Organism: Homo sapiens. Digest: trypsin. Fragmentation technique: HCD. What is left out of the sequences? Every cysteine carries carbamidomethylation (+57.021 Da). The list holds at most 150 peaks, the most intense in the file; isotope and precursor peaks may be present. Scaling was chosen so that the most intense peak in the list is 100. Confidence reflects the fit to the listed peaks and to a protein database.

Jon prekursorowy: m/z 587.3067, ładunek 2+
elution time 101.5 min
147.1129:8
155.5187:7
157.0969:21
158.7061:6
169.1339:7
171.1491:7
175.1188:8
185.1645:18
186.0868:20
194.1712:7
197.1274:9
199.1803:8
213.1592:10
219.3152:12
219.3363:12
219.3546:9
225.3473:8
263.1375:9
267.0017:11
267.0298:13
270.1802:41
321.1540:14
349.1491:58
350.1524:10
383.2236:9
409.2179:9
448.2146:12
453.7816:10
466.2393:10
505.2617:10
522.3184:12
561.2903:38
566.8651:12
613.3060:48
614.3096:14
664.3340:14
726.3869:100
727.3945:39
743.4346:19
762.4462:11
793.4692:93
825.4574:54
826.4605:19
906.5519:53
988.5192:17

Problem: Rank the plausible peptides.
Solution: [Carbamyl]-AAYVLFYQR (prob. 99%)

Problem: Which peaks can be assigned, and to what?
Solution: 175.1188: y1, 186.0868: b2, 321.1540: a3, 349.1491: b3, 350.1524: b3 M+1, 448.2146: b4, 466.2393: y3, 613.3060: y4, 614.3096: y4 M+1, 726.3869: y5, 727.3945: y5 M+1, 825.4574: y6, 826.4605: y6 M+1, 988.5192: y7

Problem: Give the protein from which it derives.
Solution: Ubiquitin carboxyl-terminal hydrolase 11 (USP11, P51784), residues 921 to 929; number of other genes with the same peptide: 2.